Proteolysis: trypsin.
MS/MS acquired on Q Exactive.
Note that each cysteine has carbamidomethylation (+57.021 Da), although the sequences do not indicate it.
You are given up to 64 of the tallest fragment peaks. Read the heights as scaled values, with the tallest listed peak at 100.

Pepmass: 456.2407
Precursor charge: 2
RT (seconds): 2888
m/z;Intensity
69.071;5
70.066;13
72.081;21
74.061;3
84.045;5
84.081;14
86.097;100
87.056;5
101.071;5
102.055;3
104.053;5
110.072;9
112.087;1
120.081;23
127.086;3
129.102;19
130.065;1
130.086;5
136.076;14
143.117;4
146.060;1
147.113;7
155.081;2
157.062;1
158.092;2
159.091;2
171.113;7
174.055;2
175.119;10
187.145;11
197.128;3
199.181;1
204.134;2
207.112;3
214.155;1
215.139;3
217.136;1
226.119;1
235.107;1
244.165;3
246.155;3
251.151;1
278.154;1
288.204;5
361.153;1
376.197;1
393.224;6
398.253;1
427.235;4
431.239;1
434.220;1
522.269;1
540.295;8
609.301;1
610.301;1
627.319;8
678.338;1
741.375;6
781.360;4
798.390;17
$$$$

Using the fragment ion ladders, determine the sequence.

Precursor neutral mass is 910.467 Da (m/z 456.2407, charge state 2+).

The y series goes from the C-terminus, and its starting value is water plus a proton (19.018):
y1 175.119: +156.101 = R
y2 246.155: +71.036 = A
y3 393.224: +147.069 = F
y4 540.295: +147.071 = F
y5 627.319: +87.024 = S
y6 741.375: +114.056 = N
y7 798.390: +57.015 = G
Interval from the last y ion to the full peptide (MH+): 113.08 = L/I

Record: peptide IGNSFFAR, matched; mass 910.466 Da, calculated. The steps do not tell L from I, so the letters chosen there are not shown by the ladders.

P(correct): 99%
Fragment ions: 175.119 is y1 | 246.155 is y2 | 393.224 is y3 | 540.295 is y4 | 627.319 is y5 | 741.375 is y6 | 798.390 is y7 | 171.113 is b2 | 158.092 is y1-NH3 | 376.197 is y3-NH3 | 610.301 is y5-NH3 | 781.360 is y7-NH3 | 143.117 is a2 | 207.112 is SF-CO internal | 235.107 is SF internal | 86.097 is L/I immonium | 87.056 is N immonium | 112.087 is R-NH3 immonium | 120.081 is F immonium